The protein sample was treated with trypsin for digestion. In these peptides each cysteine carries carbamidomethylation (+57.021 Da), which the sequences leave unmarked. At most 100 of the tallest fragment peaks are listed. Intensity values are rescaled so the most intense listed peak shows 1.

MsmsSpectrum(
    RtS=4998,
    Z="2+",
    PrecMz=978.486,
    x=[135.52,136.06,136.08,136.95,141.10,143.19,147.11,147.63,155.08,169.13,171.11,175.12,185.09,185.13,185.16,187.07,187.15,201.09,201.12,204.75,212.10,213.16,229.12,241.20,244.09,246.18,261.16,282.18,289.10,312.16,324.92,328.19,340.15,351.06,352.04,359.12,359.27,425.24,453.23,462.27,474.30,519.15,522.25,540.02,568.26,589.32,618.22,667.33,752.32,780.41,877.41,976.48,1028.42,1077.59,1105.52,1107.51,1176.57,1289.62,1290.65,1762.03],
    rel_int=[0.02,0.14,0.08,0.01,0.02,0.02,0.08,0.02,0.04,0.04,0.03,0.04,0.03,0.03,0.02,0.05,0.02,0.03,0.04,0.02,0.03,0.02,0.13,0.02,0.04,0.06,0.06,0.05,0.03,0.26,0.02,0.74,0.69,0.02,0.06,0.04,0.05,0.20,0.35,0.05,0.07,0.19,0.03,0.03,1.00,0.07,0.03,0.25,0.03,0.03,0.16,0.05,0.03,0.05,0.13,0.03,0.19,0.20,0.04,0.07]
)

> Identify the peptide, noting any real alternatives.
1) [-17.0265]-QEVLDVLAEVCQDDIVK, 0.99

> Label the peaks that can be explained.
147.11 is y1 | 185.13 is int(LA) | 185.16 is int(VL-28) | 201.09 is int(AE) | 201.12 is int(EV-28) | 213.16 is int(VL) | 229.12 is int(EV) | 244.09 is int(QD) | 246.18 is y2 | 289.10 is int(CQ) | 312.16 is a3 | 328.19 is int(VLD) | 340.15 is b3 | 359.12 is int(QDD) | 359.27 is y3 | 425.24 is a4 | 453.23 is b4 | 474.30 is y4 | 519.15 is int(CQDD) | 568.26 is b5 | 589.32 is y5 | 667.33 is b6 | 780.41 is b7 | 877.41 is y7 | 976.48 is y8 | 1105.52 is y9 | 1176.57 is y10 | 1289.62 is y11

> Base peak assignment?
m/z 568.26 represents b5, namely the first 5 residues (QEVLD), charge 1+.

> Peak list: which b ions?
b3, b4, b5, b6 and b7.

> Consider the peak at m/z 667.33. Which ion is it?
Ion: b6. m/z: 667.33. Corresponds to the first 6 residues (QEVLDV), charge 1+.